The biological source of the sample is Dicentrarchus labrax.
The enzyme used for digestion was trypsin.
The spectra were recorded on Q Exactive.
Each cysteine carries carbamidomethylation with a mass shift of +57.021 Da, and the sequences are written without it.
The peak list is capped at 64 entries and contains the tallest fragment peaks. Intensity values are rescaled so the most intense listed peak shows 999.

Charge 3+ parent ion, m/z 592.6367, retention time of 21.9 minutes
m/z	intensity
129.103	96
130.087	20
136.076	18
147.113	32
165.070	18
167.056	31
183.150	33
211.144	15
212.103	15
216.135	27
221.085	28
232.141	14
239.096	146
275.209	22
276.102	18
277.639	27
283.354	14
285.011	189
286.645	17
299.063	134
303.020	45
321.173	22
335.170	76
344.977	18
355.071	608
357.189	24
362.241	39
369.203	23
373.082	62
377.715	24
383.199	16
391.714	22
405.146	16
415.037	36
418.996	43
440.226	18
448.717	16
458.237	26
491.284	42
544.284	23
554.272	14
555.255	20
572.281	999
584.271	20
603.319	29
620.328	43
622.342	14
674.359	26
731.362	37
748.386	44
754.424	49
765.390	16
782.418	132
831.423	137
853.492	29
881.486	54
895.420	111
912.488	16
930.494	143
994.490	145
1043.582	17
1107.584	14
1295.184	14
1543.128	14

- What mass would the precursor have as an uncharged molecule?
  It is 1774.888 Da, since (m/z − 1.00728) × 3 gives that value.

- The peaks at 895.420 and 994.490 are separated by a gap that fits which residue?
  The spacing of 99.070 matches valine (V), whose residue mass is 99.068.

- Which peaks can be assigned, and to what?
  147.113 = y1; 275.209 = y2; 362.241 = y3; 491.284 = y4; 620.328 = y5; 748.386 = y6; 895.420 = y7; 994.490 = y8; 1107.584 = y9; 357.189 = b3; 458.237 = b4; 572.281 = b5; 286.645 = b5^2; 335.170 = b6^2; 782.418 = b7; 391.714 = b7^2; 881.486 = b8; 129.103 = y1-H2O; 130.087 = y1-NH3; 731.362 = y6-NH3; 831.423 = y7-CH4SO; 930.494 = y8-CH4SO; 1043.582 = y9-CH4SO; 440.226 = b4-H2O; 554.272 = b5-H2O; 555.255 = b5-NH3; 277.639 = b5-H2O^2; 765.390 = b7-NH3; 383.199 = b7-NH3^2; 544.284 = a5; 754.424 = a7; 853.492 = a8; 183.150 = internal PL-CO; 211.144 = internal PL; 212.103 = internal NP; 216.135 = internal SK; 276.102 = internal M(ox)Q; 405.146 = internal M(ox)QE

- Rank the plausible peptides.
  1. REATNPLVM(ox)QEESKK, probability 99%